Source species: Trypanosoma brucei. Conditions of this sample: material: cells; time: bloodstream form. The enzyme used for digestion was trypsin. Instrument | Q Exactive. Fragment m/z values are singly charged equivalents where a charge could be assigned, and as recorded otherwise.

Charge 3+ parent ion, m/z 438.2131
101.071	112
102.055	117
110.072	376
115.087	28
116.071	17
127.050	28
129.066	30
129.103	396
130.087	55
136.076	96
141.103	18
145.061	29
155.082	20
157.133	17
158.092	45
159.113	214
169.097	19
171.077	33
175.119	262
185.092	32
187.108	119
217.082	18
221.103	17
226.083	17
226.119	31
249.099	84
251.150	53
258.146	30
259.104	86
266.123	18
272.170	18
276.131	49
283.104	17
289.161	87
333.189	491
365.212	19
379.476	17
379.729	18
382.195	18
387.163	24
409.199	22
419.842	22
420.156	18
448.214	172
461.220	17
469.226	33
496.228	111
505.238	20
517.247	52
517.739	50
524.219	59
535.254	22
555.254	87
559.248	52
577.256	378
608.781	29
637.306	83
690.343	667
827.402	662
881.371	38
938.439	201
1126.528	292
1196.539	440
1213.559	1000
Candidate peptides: {"VSGNQHLEDGTR": "very strong, 99%"}
Molecular formula: C52H85N19O21
Monoisotopic mass: 1311.6167 Da
Precursor mass error: +0.6 ppm
Explained intensity: 78%
Cleavages seen: 9 of 11
From protein: Eukaryotic translation initiation factor 3 subunit A (Tb07.2F2.320, Q57VK2)
Position in protein: 83-94
Neutral mass: 1311.617 Da
Order taken from the database: N4-Q5, G10-T11
Peaks accounted for: 175.119 is y1 +R, 333.189 is y3 +GT, 448.214 is y4 +D, 577.256 is y5 +E, 690.343 is y6 +L, 827.402 is y7 +H, 535.254 is y9^2 +NQ, 1126.528 is y10 +G, 1213.559 is y11 +S, 187.108 is b2 +VS, 158.092 is y1-NH3, 559.248 is y5-H2O, 938.439 is y8-NH3, 469.226 is y8-H2O^2, 555.254 is y10-NH3^2, 1196.539 is y11-NH3, 169.097 is b2-H2O, 226.119 is b3-H2O, 159.113 is a2, 127.050 is internal SG-H2O, 145.061 is internal SG, 251.150 is internal HL, 259.104 is internal SGN, 266.123 is internal QH, 387.163 is internal SGNQ, 101.071 is Q immonium, 102.055 is E immonium, 110.072 is H immonium